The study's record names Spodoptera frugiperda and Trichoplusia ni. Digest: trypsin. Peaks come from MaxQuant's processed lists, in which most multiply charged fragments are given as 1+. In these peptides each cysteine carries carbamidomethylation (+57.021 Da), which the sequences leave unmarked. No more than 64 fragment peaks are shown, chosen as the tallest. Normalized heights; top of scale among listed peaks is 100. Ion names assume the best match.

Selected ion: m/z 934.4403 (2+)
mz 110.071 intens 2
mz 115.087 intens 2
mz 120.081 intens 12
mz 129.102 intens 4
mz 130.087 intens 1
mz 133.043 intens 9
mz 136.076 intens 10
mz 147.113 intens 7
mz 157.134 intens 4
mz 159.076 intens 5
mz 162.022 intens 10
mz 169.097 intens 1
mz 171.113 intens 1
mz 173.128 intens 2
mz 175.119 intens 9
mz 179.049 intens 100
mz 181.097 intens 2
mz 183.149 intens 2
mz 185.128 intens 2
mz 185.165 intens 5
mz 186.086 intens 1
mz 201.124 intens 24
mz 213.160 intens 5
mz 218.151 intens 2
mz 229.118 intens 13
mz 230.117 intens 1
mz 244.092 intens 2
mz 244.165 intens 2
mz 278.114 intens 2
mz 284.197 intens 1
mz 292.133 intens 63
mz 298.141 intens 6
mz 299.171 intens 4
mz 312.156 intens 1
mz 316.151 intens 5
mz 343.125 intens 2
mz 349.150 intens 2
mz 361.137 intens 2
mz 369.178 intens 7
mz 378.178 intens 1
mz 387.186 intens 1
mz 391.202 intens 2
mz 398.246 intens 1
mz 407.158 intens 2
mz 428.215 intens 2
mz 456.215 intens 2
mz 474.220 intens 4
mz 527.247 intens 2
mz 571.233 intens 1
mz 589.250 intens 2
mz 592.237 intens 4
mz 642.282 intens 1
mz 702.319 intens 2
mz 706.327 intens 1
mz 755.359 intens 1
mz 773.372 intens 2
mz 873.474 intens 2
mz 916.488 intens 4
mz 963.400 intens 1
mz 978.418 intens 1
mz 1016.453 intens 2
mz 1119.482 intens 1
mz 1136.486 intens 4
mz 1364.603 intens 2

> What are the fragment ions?
179.049 [y1 +C], 292.133 [y2 +L], 391.202 [y3 +V], 229.118 [b2 +DI], 316.151 [b3 +S], 387.186 [b4 +A], 474.220 [b5 +S], 589.250 [b6 +D], 773.372 [b8 +LA], 1016.453 [b10 +NE], 1364.603 [b13 +YNA], 298.141 [b3-H2O], 369.178 [b4-H2O], 456.215 [b5-H2O], 571.233 [b6-H2O], 755.359 [b8-H2O], 201.124 [a2], 157.134 [internal LA-CO], 159.076 [internal SA], 185.128 [internal LA], 185.165 [internal LV-CO], 186.086 [internal AN], 213.160 [internal LV], 244.092 [internal NE], 278.114 [internal YN], 284.197 [internal ALV], 299.171 [internal LAN], 349.150 [internal YNA], 361.137 [internal SASD], 407.158 [internal NEY], 428.215 [internal LANE], 133.043 [imm. C(cam)], 136.076 [imm. Y]

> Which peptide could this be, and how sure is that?
DISASDLANEYNALVLC
How sure: 0.99

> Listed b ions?
b2, b3, b4, b5, b6, b8, b10 and b13.

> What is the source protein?
glutamate synthase (NADH) (LOC118262156, A0A9R0EEA1, Spodoptera frugiperda), residues 1770 to 1786 (shared; other genes: 2).

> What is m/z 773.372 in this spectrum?
That peak, m/z 773.372, is b8: the first 8 residues (DISASDLA), charge 1+.

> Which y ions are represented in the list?
y1, y2 and y3.